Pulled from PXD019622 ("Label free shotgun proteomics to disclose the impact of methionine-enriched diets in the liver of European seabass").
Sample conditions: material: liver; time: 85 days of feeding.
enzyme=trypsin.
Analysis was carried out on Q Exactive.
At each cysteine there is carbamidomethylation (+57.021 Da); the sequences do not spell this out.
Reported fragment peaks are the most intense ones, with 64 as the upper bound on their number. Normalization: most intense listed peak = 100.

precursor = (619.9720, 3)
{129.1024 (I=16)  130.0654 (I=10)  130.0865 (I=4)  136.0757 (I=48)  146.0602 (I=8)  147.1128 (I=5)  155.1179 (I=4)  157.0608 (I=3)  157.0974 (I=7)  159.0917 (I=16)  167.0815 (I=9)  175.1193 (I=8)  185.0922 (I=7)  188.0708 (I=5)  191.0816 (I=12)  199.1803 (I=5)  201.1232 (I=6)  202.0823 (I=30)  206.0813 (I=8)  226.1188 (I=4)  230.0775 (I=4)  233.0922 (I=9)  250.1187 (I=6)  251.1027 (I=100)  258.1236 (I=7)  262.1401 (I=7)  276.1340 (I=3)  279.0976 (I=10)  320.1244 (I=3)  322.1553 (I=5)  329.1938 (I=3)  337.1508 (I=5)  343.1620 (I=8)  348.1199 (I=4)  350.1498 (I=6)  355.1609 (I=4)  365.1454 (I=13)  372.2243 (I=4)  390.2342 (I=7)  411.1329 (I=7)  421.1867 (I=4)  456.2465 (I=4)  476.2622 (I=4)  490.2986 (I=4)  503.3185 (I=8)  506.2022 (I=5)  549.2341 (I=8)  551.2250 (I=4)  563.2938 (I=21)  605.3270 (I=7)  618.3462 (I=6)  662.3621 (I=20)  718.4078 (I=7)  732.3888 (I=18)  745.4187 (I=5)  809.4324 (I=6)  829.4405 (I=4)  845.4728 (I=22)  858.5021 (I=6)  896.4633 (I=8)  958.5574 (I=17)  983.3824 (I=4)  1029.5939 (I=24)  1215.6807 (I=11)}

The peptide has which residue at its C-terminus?
Lysine, symbol K.

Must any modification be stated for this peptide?
The answer is no.

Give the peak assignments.
147.11 → y1
262.14 → y2
390.23 → y3
503.32 → y4
618.35 → y5
732.39 → y6
845.47 → y7
958.56 → y8
1029.59 → y9
1215.68 → y10
279.10 → b2
129.10 → y1-H2O
130.09 → y1-NH3
372.22 → y3-H2O
348.12 → b3-H2O
251.10 → a2
202.08 → int SN
230.08 → int ND
258.12 → int WA
322.16 → int YW-CO
343.16 → int IND
350.15 → int YW
365.15 → int YSN
421.19 → int YWA
456.25 → int IIND
551.23 → int SNYW
136.08 → immonium Y
159.09 → immonium W

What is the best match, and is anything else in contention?
DYSNYWAIINDLKDK
How sure: 99%